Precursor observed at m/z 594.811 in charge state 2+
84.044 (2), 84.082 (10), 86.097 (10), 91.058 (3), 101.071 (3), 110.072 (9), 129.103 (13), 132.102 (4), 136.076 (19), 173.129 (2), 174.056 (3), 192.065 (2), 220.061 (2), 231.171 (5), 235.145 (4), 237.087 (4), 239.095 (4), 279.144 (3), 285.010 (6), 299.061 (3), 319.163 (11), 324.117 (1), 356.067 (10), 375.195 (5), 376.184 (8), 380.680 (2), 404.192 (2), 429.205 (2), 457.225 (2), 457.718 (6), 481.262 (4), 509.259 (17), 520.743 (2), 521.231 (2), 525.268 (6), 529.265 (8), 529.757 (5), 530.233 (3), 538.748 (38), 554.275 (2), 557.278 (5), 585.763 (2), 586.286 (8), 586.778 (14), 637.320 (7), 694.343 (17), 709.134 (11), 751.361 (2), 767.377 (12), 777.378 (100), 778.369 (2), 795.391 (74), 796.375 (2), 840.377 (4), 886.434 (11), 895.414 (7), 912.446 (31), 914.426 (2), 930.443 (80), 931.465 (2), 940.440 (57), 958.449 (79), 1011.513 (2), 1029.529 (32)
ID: RTNHQGTYVL [firm, 99%]
PTMs: none | Calculated monoisotopic mass: 1187.6047 Da | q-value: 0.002 | Source protein: Trafficking protein particle complex subunit 6A (TRAPPC6A, O75865) | Location: 86-95 | Organism: Homo sapiens | Neutral mass: 1187.607 Da | Residues whose order the peaks leave open: R1-T2, N3-H4
What each peak is: 84.044 -> Imm-Q-NH3 | 86.097 -> Imm-L/I | 101.071 -> Imm-Q | 110.072 -> Imm-H | 132.102 -> y1 | 136.076 -> Imm-Y | 231.171 -> y2 | 319.163 -> b5²⁺ | 457.225 -> y8-H2O²⁺ | 457.718 -> y8-NH3²⁺ | 481.262 -> a4 | 509.259 -> b4 | 520.743 -> b9-NH3²⁺ | 529.265 -> b9²⁺ | 637.320 -> b5 | 694.343 -> b6 | 777.378 -> b7-H2O | 778.369 -> b7-NH3 | 795.391 -> b7 | 931.465 -> y8 | 940.440 -> b8-H2O | 958.449 -> b8

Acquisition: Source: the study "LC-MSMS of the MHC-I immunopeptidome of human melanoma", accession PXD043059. Sample origin: Homo sapiens. Conditions of this sample: extract: MHC class I immunoprecipitated peptides. The peptides under study were measured in the absence of a protease digestion step. Instrument | orbitrap.